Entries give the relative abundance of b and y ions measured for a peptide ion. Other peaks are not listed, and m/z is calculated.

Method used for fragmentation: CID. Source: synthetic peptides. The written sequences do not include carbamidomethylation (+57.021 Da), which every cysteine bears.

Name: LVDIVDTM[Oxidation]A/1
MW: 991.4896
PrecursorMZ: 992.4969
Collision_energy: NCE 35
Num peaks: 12
328.1867 7 b3
338.1380 3 y3
441.2708 14 b4
453.1650 5 y4
540.3392 21 b5
552.2334 14 y5
655.3661 16 b6
665.3174 6 y6
756.4138 40 b7
780.3444 9 y7
879.4128 2 y8
903.4492 100 b8

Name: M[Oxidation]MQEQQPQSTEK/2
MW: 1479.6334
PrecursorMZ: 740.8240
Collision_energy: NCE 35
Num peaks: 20
276.1554 12 y2
279.0832 7 b2
345.1768 3 y6^2
377.2031 7 y3
407.1417 2 b3
464.2351 26 y4
536.1843 8 b4
537.7567 3 y9^2
601.7860 15 y10^2
664.2429 29 b5
689.3464 100 y6
792.3015 42 b6
817.4050 48 y7
945.4636 27 y8
1017.4128 18 b8
1074.5062 21 y9
1104.4448 9 b9
1202.5648 47 y10
1205.4926 16 b10
1334.5352 7 b11

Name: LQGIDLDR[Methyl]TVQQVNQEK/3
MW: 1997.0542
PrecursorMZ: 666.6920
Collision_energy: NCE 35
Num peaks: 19
242.1499 6 b2
299.1714 2 b3
412.2554 1 b4
437.2249 1 y7^2
518.2569 2 y4
527.2824 1 b5
563.3168 4 b10^2
617.3253 2 y5
622.3413 1 y10^2
627.3461 1 b11^2
679.8548 2 y11^2
736.3968 6 y12^2
740.9095 2 b13^2
745.3839 2 y6
793.9103 19 y13^2
850.4523 4 y14^2
873.4424 5 y7
878.9630 100 y15^2
942.9923 3 y16^2

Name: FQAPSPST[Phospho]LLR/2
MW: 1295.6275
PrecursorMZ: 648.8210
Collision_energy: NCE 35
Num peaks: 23
276.1343 53 b2
288.2030 4 y2
335.1702 1 y5^2
347.1714 46 b3
383.6966 2 y6^2
401.2871 5 y3
427.2126 5 y7^2
444.2242 2 b4
475.7390 17 y8^2
511.2575 35 y9^2
531.2562 6 b5
575.2868 10 y10^2
582.3011 10 y4
628.3090 8 b6
669.3331 3 y5
715.3409 3 b7
766.3859 13 y6
853.4179 12 y7
950.4707 100 y8
1009.4390 2 b9
1021.5078 59 y9
1122.5231 4 b10
1149.5664 3 y10

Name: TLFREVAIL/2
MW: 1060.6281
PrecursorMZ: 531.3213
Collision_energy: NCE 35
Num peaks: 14
215.1390 4 b2
245.1860 9 y2
316.2231 4 y3
409.2320 20 b7^2
415.2915 1 y4
465.7740 100 b8^2
480.7975 2 y8^2
518.3085 3 b4
647.3511 1 b5
700.4352 1 y6
746.4196 14 b6
817.4567 44 b7
847.5036 11 y7
930.5407 25 b8